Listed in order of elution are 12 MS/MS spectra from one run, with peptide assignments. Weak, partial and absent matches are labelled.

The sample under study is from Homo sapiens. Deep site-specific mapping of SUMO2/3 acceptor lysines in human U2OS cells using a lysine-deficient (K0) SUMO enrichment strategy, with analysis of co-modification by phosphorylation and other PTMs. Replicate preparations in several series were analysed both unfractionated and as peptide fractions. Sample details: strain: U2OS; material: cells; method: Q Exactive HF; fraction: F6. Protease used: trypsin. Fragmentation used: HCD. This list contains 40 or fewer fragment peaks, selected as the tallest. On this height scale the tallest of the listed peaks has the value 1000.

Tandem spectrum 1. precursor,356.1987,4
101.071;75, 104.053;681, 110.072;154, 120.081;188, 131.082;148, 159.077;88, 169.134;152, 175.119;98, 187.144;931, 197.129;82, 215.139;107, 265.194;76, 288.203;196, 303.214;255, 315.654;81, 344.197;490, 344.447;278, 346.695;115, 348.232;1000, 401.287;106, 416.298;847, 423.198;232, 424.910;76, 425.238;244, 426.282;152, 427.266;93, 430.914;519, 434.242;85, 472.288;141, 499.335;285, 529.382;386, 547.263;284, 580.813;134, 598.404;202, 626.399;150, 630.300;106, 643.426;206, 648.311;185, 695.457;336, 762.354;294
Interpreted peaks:
  416.30 y3
  104.05 Imm-M
  430.91 y10+++
  529.38 y4
  547.26 int. FREN
  303.21 y2
  643.43 y5
  120.08 Imm-F
  626.40 y5-NH3
  265.19 y4++
Candidate: MFRENTNIIRK (0.99)

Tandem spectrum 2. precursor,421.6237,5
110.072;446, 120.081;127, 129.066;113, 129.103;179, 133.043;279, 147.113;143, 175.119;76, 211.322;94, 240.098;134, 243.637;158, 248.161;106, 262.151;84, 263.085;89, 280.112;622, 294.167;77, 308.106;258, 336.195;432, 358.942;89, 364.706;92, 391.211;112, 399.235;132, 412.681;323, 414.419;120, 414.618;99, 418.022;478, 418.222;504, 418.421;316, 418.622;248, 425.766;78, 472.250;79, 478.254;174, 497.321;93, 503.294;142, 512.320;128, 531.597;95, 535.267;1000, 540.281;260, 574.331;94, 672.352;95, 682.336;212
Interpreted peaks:
  418.22 parent-NH3^5
  418.02 parent-H2O^5
  110.07 Imm-H
  418.42 parent-NH3^5 M+1
  133.04 Imm-C(cam)
  540.28 b12+++
  418.62 parent-NH3^5 M+2
  129.10 y1-H2O
  478.25 y11+++
  243.64 y4++
  147.11 y1
  399.24 b3
  512.32 b4
  248.16 y2
  531.60 y12+++
  672.35 b5
Candidate: LRELC[+57.0215]HQWLRPETHTK (0.90)

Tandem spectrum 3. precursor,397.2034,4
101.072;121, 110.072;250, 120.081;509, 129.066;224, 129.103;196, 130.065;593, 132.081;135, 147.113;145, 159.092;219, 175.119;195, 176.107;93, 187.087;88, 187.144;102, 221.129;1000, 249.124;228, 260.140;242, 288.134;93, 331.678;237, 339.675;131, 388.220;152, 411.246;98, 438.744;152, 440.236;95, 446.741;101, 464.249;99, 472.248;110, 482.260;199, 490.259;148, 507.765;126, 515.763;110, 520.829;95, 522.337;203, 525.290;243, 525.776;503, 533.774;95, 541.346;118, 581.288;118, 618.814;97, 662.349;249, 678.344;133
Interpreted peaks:
  221.13 a2
  120.08 Imm-F
  525.78 y9++
  110.07 Imm-H
  662.35 y5
  525.29 y4
  260.14 int. TW-CO
  331.68 y5++
  249.12 b2
  159.09 Imm-W
  482.26 y8++
  175.12 y1
  438.74 y7++
  388.22 y6++
  411.25 y3
  618.81 y10++
  288.13 int. TW
Candidate: TFTWSSTLHNHVR (0.99)

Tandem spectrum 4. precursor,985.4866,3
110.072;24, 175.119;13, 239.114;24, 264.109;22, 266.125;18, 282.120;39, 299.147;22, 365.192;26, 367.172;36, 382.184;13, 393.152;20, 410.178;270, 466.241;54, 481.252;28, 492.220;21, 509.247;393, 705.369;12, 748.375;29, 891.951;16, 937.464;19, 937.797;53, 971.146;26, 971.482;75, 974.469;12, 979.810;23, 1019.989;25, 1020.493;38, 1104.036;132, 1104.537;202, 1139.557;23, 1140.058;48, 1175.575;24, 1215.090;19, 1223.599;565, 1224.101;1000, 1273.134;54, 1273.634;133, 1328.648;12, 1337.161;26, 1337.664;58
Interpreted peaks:
  1224.10 y23++ M+1
  1223.60 y23++
  509.25 b4
  410.18 b3
  1104.54 y20++ M+1
  1273.63 y24++ M+1
  1104.04 y20++
  1337.66 y25++ M+1
  1273.13 y24++
  937.80 y26+++ M+1
  1140.06 y21++ M+1
  282.12 b2
  1020.49 y18++ M+1
  748.38 b7
  481.25 a4
  365.19 int. HQV
  1337.16 y25++
  1019.99 y18++
  110.07 Imm-H
  979.81 parent-NH3+++
  1139.56 y21++
  264.11 b2-H2O
  492.22 b4-NH3
  393.15 b3-NH3
  1215.09 y23-NH3++
  937.46 y26+++
  266.13 int. HQ
  175.12 y1
  382.18 a3
  705.37 y13-H2O++
  1328.65 y25-NH3++
Candidate: [+43.0058]-THQVPAAPAPC[+57.0215]PC[+57.0215]PVC[+57.0215]GRPLANQGSLR (0.90)

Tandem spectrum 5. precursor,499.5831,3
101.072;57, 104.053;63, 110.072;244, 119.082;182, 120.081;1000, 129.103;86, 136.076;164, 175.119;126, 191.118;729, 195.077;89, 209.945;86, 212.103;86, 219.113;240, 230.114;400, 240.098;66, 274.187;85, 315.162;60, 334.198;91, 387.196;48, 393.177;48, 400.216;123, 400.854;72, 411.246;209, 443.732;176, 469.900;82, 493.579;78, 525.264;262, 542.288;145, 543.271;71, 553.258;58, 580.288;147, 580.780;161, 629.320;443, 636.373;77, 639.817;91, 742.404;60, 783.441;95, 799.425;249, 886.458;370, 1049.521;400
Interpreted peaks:
  120.08 Imm-F
  191.12 a2
  629.32 y5
  230.11 int. TQ
  1049.52 y9
  886.46 y8
  525.26 y9++
  799.43 y7
  110.07 Imm-H
  219.11 b2
  411.25 y3
  443.73 y8++
  136.08 Imm-Y
  580.78 y10-NH3++
  580.29 y10-H2O++
  542.29 y4
  175.12 y1
  400.22 y7++
  639.82 y11++
  212.10 int. TQ-H2O
  274.19 y2
  493.58 parent-H2O+++
  104.05 Imm-M
  742.40 y6
  315.16 y5++
  101.07 Imm-Q
  393.18 int. TQY
Candidate: AFTQYSGLSMHVR (0.99)

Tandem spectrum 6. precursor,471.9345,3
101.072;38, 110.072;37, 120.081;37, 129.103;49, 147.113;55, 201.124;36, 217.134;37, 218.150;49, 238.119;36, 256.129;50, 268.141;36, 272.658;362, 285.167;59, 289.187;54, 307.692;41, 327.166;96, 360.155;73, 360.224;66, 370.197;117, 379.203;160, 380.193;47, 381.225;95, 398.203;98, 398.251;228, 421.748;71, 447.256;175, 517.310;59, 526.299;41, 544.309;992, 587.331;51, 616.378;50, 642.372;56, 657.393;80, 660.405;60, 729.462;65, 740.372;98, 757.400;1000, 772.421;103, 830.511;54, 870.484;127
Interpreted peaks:
  757.40 b6
  544.31 y6
  272.66 y6++
  398.25 b3
  447.26 y5
  379.20 b6++
  870.48 b7
  370.20 b6-H2O++
  772.42 y8
  398.20 int. PSAAA
  740.37 b6-NH3
  327.17 int. PSAA
  381.23 b3-NH3
  657.39 y7
  360.16 int. PFD
  360.22 y4
  285.17 b2
  642.37 b5
  147.11 y1
  289.19 y3
  256.13 int. PSA
  129.10 y1-H2O
  218.15 y2
  526.30 y6-H2O
  101.07 a1
  120.08 Imm-F
  238.12 int. PSA-H2O
  268.14 b2-NH3
  201.12 y2-NH3
Candidate: QRIPFDLPSAAAK (0.99)

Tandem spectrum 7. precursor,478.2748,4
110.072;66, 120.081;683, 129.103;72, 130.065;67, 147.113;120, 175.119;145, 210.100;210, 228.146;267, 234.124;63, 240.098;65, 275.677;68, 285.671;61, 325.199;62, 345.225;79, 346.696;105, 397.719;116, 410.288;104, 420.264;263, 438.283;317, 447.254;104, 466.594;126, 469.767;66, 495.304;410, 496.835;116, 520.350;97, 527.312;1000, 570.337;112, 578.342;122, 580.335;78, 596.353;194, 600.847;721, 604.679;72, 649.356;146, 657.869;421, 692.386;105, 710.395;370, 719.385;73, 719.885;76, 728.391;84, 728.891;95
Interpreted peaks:
  527.31 y9++
  600.85 y10++
  120.08 Imm-F
  657.87 y11++
  495.30 b5
  710.40 b7
  438.28 b4
  228.15 b2
  420.26 y7++
  596.35 b6
  649.36 y11-NH3++
  175.12 y1
  578.34 b6-H2O
  570.34 y5
  346.70 b7-H2O++
  692.39 b7-H2O
  410.29 a4
  728.89 y13-NH3++ M+1
  728.39 y13-NH3++
  345.23 y3
  469.77 b9-H2O++
  325.20 b3
  285.67 y5++
Candidate: RAPLGTNFVDRLPQAVR (0.99)

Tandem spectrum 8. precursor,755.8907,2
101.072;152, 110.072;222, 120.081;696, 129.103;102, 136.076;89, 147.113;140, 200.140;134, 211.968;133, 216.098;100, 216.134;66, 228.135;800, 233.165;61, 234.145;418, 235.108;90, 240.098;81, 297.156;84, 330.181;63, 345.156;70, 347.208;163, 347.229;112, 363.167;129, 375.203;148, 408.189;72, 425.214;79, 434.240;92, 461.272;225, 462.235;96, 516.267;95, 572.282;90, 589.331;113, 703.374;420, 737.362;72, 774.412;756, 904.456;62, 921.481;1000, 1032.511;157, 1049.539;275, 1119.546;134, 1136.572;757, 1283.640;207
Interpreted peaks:
  921.48 y8
  228.14 b3
  1136.57 y10
  774.41 y7
  120.08 Imm-F
  703.37 y6
  234.15 y2
  1049.54 y9
  461.27 y4
  1283.64 y11
  347.21 a4
  1032.51 y9-NH3
  101.07 Imm-Q
  375.20 b4
  147.11 y1
  1119.55 y10-NH3
  200.14 a3
  363.17 int. FSQ
  589.33 y5
  347.23 y3
  129.10 y1-H2O
  216.10 int. SQ
  462.24 b5
  516.27 y9-H2O++
  434.24 a5
  235.11 int. FS
  572.28 b6-H2O
  737.36 b7
  345.16 int. FSQ-H2O
  216.13 y2-H2O
  904.46 y8-NH3
Candidate: GGIFSQFANQNLSK (0.99)

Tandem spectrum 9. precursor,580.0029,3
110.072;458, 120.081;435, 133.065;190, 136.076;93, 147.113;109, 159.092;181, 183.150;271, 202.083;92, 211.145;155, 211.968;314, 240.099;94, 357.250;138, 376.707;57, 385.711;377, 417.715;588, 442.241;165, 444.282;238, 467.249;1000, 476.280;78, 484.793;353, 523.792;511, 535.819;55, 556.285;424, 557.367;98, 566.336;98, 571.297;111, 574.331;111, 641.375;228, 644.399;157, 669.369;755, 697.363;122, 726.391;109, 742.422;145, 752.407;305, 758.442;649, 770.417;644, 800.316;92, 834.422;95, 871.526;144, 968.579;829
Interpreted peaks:
  968.58 y9
  669.37 b7
  758.44 y7
  770.42 b8
  556.29 b6
  385.71 b8++
  484.79 y9++
  752.41 b8-H2O
  183.15 int. PL-CO
  444.28 y4
  641.38 a7
  442.24 b4
  644.40 y6
  211.15 int. PL
  742.42 a8
  871.53 y8
  357.25 y3
  574.33 parent-NH3+++
  147.11 y1
  557.37 y5
  202.08 int. NS
  476.28 y9-NH3++
  376.71 b8-H2O++
Candidate: RGLN[+0.9840]GGITPLNSISPLK (0.99)

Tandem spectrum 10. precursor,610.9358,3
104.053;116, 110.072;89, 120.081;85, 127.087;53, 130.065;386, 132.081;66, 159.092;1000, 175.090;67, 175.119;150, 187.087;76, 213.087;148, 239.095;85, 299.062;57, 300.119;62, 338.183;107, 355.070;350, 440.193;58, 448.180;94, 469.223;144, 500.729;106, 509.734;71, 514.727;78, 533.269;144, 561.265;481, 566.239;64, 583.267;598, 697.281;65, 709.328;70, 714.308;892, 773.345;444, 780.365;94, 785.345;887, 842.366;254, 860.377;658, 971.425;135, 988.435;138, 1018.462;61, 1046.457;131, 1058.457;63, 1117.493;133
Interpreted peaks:
  159.09 Imm-W
  714.31 y5
  785.35 y6
  860.38 b7
  583.27 y4
  561.27 b4
  773.35 b6
  842.37 b7-H2O
  175.12 y1
  213.09 int. PD
  469.22 y3
  533.27 a4
  971.43 y7
  1117.49 b9
  1046.46 b8
  104.05 Imm-M
  338.18 y2
  448.18 b3
  514.73 b8-H2O++
  697.28 y5-NH3
  566.24 y4-NH3
  1058.46 y8
  300.12 int. PDS
  1018.46 a8
Candidate: RMC[+57.0215]LPDSWAMNMYR (0.99)

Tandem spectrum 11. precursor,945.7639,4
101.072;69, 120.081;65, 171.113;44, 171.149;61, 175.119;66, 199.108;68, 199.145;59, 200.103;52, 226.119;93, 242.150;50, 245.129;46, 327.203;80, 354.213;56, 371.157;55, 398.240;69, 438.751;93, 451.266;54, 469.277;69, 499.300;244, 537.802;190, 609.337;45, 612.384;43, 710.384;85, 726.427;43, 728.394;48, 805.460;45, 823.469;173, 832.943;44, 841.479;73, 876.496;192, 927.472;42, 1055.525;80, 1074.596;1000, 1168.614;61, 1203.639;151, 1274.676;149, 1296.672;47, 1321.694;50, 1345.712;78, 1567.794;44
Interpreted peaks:
  1074.60 y9
  876.50 y7
  537.80 y9++
  823.47 b9-H2O
  1203.64 y10
  1274.68 y11
  226.12 int. PQ
  438.75 y7++
  710.38 b8-H2O
  327.20 b3
  1345.71 y12
  841.48 b9
  101.07 Imm-Q
  469.28 b5
  398.24 b4
  199.11 int. PT
  175.12 y1
  120.08 Imm-F
  171.15 a2
  199.15 b2
  354.21 int. PQK
  451.27 y3
  200.10 int. QA
  242.15 int. QI
  728.39 b8
  609.34 b7-H2O
  171.11 int. PT-CO
Candidate: VVQAASATLPTVPQKPSQNFQIQAAEPTPTQVYIR as its M+1 isotope (0.80) or something unlisted (0.20)

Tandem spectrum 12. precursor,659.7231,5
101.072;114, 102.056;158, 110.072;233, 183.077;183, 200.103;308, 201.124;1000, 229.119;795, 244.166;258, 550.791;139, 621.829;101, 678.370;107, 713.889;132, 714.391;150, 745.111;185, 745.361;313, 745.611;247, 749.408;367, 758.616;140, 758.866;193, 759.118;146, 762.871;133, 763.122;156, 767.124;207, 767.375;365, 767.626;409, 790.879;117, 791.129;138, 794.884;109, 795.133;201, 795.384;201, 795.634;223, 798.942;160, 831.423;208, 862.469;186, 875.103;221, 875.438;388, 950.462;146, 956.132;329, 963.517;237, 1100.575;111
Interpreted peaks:
  201.12 a2
  229.12 b2
  875.44 y23+++ M+1
  749.41 y14++
  956.13 y25+++
  200.10 int. AQ
  244.17 y2
  963.52 y8
  110.07 Imm-H
  875.10 y23+++
  831.42 y22+++
  862.47 y7
  798.94 y15++
  102.06 Imm-E
  714.39 y13++ M+1
  550.79 y9++
  713.89 y13++
  101.07 Imm-Q
  1100.58 y9
  678.37 y12++
  621.83 y11++
Candidate: VEAQNEMGQHIHC[+57.0215]YVAALAAHTTFLEQPK as its M+1 isotope (0.75) or VEAQN[+0.9840]EMGQHIHC[+57.0215]YVAALAAHTTFLEQPK (0.05) or something unlisted (0.20)